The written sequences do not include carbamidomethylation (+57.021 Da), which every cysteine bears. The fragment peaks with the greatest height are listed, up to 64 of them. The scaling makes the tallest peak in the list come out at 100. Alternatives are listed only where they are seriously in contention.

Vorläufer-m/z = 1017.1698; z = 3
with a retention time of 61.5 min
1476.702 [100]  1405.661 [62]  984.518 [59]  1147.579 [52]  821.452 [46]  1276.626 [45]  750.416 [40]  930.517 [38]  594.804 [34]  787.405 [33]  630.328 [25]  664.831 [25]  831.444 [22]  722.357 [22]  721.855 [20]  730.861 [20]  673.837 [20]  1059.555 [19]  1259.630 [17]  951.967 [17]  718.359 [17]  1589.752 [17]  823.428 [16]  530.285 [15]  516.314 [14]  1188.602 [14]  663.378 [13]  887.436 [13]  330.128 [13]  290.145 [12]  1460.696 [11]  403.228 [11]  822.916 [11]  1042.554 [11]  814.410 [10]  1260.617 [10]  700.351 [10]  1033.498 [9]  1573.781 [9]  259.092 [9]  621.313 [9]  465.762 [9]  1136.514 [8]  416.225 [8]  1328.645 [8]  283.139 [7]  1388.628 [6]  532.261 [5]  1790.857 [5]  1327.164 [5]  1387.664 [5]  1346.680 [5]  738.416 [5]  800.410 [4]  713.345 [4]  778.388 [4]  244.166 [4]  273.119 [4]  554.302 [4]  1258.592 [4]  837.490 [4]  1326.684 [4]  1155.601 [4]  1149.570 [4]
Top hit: GHTVHSVLVEEASNIAEEYYASFLLDR
Confidence in the match: high
Alternative assignments: none close
Monoisotopic mass: 3048.4829 Da; Bonds covered: 20 of 26; Taxon: Frankia alni; Order not shown by the fragments: G1-H5, S6-V7, D26-R27
Annotated peaks: 259.092 (internal-EE) | 273.119 (y2-NH3) | 290.145 (y2) | 330.128 (internal-EEA) | 403.228 (y3) | 416.225 (b8++) | 465.762 (b9++) | 516.314 (y4) | 530.285 (b10++) | 532.261 (b5) | 594.804 (b11++) | 621.313 (b12-H2O++) | 630.328 (b12++) | 663.378 (y5) | 664.831 (b13-H2O++) | 673.837 (b13++) | 700.351 (b7-H2O) | 718.359 (b7) | 721.855 (b14-H2O++) | 722.357 (b14-NH3++) | 730.861 (b14++) | 750.416 (y6) | 778.388 (b15-H2O++) | 787.405 (b15++) | 814.410 (b16-NH3++) | 821.452 (y7) | 822.916 (b16++) | 831.444 (b8) | 887.436 (b17++) | 930.517 (b9) | 951.967 (b18++) | 984.518 (y8) | 1033.498 (b19++) | 1059.555 (b10) | 1147.579 (y9) | 1188.602 (b11) | 1258.592 (y10-H2O) | 1259.630 (b12) | 1276.626 (y10) | 1328.645 (b13-H2O) | 1346.680 (b13) | 1387.664 (y11-H2O) | 1388.628 (y11-NH3) | 1405.661 (y11) | 1460.696 (b14) | 1476.702 (y12) | 1573.781 (b15) | 1790.857 (y15)

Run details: Sample origin: Frankia alni. The sample: strain: ACN14a. Proteins were subjected to digestion with trypsin. Spectra were acquired on Q Exactive HF.